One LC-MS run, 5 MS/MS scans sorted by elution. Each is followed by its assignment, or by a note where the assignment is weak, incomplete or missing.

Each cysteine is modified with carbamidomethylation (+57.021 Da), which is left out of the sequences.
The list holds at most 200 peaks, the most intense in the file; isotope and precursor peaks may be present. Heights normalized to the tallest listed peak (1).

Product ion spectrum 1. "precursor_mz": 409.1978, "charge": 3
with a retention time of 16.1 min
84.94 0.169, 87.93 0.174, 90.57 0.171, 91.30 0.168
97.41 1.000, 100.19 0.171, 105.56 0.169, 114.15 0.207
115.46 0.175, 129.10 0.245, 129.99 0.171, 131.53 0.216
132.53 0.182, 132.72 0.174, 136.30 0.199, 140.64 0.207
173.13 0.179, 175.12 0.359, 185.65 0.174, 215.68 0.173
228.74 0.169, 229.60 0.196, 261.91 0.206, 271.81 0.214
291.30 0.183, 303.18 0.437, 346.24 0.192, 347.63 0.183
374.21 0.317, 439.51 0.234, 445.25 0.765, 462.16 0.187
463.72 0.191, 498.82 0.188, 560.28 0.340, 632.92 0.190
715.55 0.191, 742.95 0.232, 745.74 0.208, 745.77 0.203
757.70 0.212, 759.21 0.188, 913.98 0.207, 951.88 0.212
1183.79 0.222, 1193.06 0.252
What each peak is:
m/z 175.12: y1 +R
m/z 303.18: y2 +Q
m/z 374.21: y3 +A
m/z 445.25: y4 +A
m/z 560.28: y5 +D
Suggested sequence: TKDYASDAAQR
Confidence in the match: 99%

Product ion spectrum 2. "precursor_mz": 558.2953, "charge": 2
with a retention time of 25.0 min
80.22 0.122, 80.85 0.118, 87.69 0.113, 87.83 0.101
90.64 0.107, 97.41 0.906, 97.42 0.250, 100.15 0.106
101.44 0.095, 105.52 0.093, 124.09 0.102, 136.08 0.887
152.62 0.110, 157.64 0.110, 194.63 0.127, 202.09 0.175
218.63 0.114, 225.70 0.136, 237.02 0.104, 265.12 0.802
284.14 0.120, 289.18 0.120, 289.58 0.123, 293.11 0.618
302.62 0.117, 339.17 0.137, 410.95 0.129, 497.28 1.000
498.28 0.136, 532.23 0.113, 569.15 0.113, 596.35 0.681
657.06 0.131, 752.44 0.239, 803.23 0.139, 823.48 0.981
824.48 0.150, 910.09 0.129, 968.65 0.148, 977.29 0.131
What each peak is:
m/z 497.28: y5
m/z 596.35: y6 +V
m/z 752.44: y8 +GV
m/z 823.48: y9 +A
m/z 293.11: b2 +YE
m/z 265.12: a2
m/z 136.08: imm(Y)
m/z 498.28: y5 isotope
m/z 824.48: y9 isotope
Suggested sequence: YEAGVVPPGAR
Confidence in the match: 90%

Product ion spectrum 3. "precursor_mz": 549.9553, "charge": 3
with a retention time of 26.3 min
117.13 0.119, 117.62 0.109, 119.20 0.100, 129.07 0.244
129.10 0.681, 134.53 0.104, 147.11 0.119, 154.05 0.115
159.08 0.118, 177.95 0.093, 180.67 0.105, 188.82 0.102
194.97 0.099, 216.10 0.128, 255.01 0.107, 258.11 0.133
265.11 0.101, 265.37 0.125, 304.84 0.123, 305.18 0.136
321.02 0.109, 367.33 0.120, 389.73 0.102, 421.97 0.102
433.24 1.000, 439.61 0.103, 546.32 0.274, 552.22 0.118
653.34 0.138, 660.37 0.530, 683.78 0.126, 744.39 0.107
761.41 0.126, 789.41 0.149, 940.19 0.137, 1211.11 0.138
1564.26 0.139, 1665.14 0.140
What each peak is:
m/z 147.11: y1 +K
m/z 305.18: y3 +SA
m/z 433.24: y5 +GA
m/z 546.32: y6 +I
m/z 660.37: y7 +N
m/z 761.41: y8 +T
m/z 129.07: b2 +AG
m/z 258.11: b3 +E
m/z 129.10: y1-18
m/z 744.39: y8-17
m/z 159.08: int(AS)
m/z 216.10: int(TN)
Suggested sequence: AGESIKETATNIGASAK
Confidence in the match: 99%

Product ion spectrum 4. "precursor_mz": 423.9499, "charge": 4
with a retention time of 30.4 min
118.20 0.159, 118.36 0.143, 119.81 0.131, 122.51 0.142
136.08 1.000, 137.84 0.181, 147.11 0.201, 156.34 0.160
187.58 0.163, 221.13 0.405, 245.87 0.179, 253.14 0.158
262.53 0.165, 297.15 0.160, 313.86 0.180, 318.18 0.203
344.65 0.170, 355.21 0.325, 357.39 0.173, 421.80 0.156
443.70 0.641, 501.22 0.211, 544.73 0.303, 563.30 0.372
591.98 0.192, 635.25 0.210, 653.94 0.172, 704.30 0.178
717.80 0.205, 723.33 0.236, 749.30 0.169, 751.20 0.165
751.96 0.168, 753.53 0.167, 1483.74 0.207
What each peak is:
m/z 147.11: y1 +K
m/z 355.21: y3 +HA
m/z 563.30: y5 +AH
m/z 723.33: y6 +C
m/z 443.70: y7^2+ +Y
m/z 501.22: y8^2+ +D
m/z 544.73: y9^2+ +S
m/z 221.13: a2
m/z 318.18: int(FLG)
m/z 136.08: imm(Y)
Suggested sequence: TFLGSVSDYCAHHAK
Confidence in the match: 99%

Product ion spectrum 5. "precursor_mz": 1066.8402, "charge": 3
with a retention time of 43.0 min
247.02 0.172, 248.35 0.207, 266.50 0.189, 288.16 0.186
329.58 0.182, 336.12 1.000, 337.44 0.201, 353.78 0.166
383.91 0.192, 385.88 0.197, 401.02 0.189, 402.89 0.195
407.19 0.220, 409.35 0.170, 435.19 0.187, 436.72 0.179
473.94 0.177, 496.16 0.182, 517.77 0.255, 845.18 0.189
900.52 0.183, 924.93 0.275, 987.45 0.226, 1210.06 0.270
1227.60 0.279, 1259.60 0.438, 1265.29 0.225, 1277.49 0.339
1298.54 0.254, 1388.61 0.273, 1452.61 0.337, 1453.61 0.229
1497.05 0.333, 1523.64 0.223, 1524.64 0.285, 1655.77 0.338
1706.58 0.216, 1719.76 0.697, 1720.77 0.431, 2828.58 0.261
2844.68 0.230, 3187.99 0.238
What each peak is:
m/z 1452.61: y13
m/z 1523.64: y14 +A
m/z 1719.76: y16 +PV
m/z 1210.06: y23^2+
m/z 1259.60: y24^2+ +V
m/z 336.12: b3 +YGD
m/z 435.19: b4 +V
m/z 1388.61: y13-64
m/z 1655.77: y16-64
m/z 1227.60: y24-64^2+
m/z 407.19: a4
m/z 1453.61: y13 isotope
m/z 1524.64: y14 isotope
m/z 1720.77: y16 isotope
Suggested sequence: YGDVFVVSGDLAQKPVAPEDAAMM(+15.99)QSAETR
Confidence in the match: 30%
Also possible: YGDVFVVSGDLAQKPVAPEDAAM(+15.99)MQSAETR 25%

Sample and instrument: Sample from Glycine max. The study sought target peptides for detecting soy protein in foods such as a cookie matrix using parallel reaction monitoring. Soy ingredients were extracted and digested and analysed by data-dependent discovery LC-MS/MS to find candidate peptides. Sample details: material: seed (soy ingredient); extract: Tris-HCl urea DTT PVPP buffer, tryptic digest. Proteolysis was carried out with trypsin. How were the spectra acquired? On Q Exactive, using HCD.